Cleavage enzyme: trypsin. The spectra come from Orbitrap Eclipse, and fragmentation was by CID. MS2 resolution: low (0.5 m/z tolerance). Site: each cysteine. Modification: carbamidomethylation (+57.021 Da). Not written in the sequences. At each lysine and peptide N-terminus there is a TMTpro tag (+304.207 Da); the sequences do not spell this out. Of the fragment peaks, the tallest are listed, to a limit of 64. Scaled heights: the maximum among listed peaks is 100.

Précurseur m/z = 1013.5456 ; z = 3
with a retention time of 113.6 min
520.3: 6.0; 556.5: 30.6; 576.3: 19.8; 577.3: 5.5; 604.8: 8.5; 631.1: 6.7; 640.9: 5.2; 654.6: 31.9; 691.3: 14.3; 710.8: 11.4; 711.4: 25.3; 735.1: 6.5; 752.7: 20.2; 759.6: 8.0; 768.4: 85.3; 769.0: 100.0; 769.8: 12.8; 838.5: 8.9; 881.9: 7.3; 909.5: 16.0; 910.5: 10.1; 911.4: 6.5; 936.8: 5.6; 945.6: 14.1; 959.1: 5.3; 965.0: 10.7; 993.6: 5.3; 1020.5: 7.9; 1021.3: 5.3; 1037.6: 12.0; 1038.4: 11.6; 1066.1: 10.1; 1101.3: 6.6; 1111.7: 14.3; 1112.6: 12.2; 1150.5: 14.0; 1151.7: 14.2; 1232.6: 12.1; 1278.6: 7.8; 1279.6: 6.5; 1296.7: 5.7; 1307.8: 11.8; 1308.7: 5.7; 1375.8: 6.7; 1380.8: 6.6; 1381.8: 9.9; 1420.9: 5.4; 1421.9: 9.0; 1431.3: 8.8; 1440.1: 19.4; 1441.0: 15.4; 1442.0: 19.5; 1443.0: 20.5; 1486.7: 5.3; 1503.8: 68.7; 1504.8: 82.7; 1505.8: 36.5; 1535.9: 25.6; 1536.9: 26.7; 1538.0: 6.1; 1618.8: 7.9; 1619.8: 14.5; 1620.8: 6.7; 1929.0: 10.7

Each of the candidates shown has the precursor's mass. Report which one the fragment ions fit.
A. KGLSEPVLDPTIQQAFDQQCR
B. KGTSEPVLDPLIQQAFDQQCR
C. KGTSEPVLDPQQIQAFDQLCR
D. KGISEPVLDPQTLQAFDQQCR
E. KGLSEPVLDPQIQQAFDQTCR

C
In terms of matched b and y ions, the counts are 3 for A, 14 for B, 24 for C, 3 for D and 4 for E.

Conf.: 99%
Explained peaks:
ion	m/z
b5++	556.5
y4	576.3
y4 iso1	577.3
b6++	604.8
b7++	654.6
y5	691.3
y12++	752.7
b9++	768.4
y6	838.5
y7	909.5
y7 iso1	910.5
y16++	965.0
y8	1037.6
b15++	1101.3
b5	1111.7
b5 iso1	1112.6
y9	1150.5
y20++	1151.7
b17++	1232.6
y10	1278.6
y10 iso1	1279.6
b18++	1296.7
b7	1307.8
b7 iso1	1308.7
b8	1420.9
y12-NH3	1486.7
y12	1503.8
b9	1535.9
b9 iso1	1536.9
y13	1618.8